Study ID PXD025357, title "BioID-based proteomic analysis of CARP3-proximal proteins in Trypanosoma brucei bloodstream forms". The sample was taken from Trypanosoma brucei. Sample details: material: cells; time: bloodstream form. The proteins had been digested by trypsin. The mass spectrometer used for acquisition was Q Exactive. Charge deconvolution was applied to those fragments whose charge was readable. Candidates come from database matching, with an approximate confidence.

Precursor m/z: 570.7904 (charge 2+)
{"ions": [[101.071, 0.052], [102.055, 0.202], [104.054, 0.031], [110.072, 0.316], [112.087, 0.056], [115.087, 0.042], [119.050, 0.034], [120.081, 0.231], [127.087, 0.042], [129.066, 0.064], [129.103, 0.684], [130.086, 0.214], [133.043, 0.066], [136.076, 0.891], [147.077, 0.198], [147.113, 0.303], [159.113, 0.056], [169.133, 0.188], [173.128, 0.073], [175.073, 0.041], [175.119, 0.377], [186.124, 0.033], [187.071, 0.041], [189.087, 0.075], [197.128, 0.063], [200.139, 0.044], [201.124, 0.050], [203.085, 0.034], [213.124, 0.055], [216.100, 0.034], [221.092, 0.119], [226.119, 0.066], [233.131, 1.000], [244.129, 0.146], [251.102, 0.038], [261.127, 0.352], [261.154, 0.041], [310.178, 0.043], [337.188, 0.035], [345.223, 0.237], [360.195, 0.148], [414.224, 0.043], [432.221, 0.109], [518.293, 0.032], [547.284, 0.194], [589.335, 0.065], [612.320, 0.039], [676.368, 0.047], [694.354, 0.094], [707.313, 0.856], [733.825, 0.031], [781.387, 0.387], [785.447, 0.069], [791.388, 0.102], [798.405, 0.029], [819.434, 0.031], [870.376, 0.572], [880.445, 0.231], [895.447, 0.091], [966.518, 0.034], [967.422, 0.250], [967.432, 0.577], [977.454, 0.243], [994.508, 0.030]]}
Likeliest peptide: M[+15.9949]IVSYVGNNK
Posterior probability: 0.99
Runners-up: none
Modifications: oxidation on M1 | Mass error: +1.5 ppm | Intensity explained: 45% | Bonds covered: 6 of 9 | Protein match: Succinyl-CoA:3-ketoacid-coenzyme A transferase (Tb11.02.0290, Q386P1) | Measured neutral mass: 1139.566 Da
Annotated peaks: 147.113 (y(1)), 261.154 (y(2)), 432.221 (y(4)), 694.354 (y(6)), 781.387 (y(7)), 880.445 (y(8)), 261.127 (b(2)), 360.195 (b(3)), 129.103 (y(1)-H2O), 130.086 (y(1)-NH3), 244.129 (y(2)-NH3), 197.128 (b(2)-CH4SO), 977.454 (b(9)-NH3), 233.131 (a(2)), 104.054 (M immonium), 136.076 (Y immonium)